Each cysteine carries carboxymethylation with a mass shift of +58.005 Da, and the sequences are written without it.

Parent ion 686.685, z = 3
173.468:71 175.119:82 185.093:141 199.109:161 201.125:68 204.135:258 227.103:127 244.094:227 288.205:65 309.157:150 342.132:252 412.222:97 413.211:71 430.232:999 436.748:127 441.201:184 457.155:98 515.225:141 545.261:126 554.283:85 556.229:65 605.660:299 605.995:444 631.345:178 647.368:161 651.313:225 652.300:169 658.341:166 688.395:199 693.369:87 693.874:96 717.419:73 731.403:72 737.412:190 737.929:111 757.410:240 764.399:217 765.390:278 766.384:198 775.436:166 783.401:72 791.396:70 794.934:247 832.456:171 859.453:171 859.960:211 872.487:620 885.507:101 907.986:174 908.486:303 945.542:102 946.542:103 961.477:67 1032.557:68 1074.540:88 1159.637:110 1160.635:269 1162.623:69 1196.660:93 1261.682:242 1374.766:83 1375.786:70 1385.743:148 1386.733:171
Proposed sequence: GADPEDVITGAFKVLDPEGK
Confidence: confident
PTMs: none; Chemical formula: C91H144N22O32; Bonds covered: 13 of 19; Measured neutral mass: 2057.033 Da; Order taken from the database: G1-D3, G10-F12, P17-E18, G19-K20
Peaks accounted for: 204.135 y(2), 244.094 b(3), 342.132 internal DPE, 412.222 y(4)-H2O, 413.211 y(4)-NH3, 430.232 y(4), 441.201 internal PEDV, 457.155 internal DPED, 545.261 y(5), 554.283 internal PEDVI, 605.660 y(17) 3+, 605.995 y(17) 3+ isotope, 631.345 y(12) 2+, 658.341 y(6), 737.412 y(14) 2+, 757.410 y(7), 794.934 y(15) 2+, 859.453 y(16) 2+, 859.960 y(16) 2+ isotope, 885.507 y(8), 907.986 y(17) 2+, 908.486 y(17) 2+ isotope, 1160.635 y(11), 1261.682 y(12), 1374.766 y(13)

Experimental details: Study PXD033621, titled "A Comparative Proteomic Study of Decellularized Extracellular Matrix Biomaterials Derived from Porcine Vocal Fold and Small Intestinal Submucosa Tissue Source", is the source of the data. Sample source (organism): Sus scrofa. Sample details: material: vocal fold; treatment: decellularized. Proteins were subjected to digestion with trypsin. Instrument of acquisition: Orbitrap Fusion.